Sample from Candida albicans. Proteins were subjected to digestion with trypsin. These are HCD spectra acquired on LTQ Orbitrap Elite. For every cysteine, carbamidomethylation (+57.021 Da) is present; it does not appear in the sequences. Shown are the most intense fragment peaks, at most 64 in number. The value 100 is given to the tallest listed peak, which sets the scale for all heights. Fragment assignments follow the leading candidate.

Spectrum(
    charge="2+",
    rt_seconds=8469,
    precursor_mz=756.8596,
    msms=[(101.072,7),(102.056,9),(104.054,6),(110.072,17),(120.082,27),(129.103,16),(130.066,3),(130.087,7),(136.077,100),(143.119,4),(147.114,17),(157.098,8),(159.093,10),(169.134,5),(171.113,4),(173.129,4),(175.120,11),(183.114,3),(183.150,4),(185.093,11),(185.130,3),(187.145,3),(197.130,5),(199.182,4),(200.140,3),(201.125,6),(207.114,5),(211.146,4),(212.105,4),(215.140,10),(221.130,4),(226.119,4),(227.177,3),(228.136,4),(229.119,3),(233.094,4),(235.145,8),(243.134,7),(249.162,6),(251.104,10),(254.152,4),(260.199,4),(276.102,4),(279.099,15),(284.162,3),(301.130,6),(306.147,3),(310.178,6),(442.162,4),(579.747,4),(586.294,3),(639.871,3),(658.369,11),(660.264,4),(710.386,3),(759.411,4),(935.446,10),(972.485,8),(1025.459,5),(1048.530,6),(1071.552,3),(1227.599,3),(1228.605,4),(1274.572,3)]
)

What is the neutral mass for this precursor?
That works out to 1511.705 Da: (m/z − 1.00728) × 2.

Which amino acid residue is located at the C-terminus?
Lysine, K.

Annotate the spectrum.
y1 (147.11); y2 (310.18); y5 (710.39); y7 (972.49); y8 (1071.55); b2 (279.10); b3 (442.16); y1-H2O (129.10); y1-NH3 (130.09); a2 (251.10); int(TL-CO) (187.15); int(TL-H2O) (197.13); int(TL) (215.14); imm. F (120.08); imm. Y (136.08); imm. W (159.09)

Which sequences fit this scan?
YDYVFDWTLYK [very high, 99%]